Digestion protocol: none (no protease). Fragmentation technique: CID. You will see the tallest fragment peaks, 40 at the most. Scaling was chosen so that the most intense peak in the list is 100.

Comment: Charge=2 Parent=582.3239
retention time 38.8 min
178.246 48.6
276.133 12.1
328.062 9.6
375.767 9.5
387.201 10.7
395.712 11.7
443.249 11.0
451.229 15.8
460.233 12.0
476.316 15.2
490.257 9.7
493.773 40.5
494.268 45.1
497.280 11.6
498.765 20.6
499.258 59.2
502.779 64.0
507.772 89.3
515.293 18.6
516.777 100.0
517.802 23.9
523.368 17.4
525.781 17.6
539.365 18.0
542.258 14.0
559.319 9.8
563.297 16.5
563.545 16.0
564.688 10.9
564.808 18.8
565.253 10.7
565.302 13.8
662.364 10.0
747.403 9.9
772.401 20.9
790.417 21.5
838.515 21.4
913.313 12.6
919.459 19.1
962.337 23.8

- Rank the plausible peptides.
  ERTKFQEIL
Confidence: almost certain

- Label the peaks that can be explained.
  b3 387.201
b6²⁺ 395.712
b7-H2O²⁺ 451.229
b7²⁺ 460.233
b4-H2O 497.280
b8-H2O²⁺ 507.772
b4 515.293
b8²⁺ 516.777
y8²⁺ 517.802
b5 662.364
b6-H2O 772.401
b6 790.417
b7 919.459

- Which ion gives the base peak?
  m/z 516.777 is assigned as b8²⁺, that is, the first 8 residues (ERTKFQEI), charge 2+.

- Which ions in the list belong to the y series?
  y8.

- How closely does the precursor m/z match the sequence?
  The error is -1.2 ppm relative to the theoretical m/z of 582.3246.

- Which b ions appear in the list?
  b3, b4, b5, b6, b7 and b8.